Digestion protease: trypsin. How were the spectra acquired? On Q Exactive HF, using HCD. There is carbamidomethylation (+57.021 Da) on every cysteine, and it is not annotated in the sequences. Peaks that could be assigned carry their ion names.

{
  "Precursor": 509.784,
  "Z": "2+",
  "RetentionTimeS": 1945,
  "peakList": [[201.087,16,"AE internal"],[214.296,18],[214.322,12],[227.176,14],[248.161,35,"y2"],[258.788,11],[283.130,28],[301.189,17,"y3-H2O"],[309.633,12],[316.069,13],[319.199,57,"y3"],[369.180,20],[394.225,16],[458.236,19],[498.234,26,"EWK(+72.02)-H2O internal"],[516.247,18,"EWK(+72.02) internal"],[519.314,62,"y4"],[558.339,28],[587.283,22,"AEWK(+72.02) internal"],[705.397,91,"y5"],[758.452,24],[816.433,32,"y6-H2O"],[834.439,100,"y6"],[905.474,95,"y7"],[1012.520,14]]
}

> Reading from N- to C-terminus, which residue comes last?
Lysine, written K.

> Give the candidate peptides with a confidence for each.
LAEWK(+72.02)ATK (prob. 90%)

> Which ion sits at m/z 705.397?
At m/z 705.397: y5, corresponding to the last 5 residues (WKATK), charge 1+.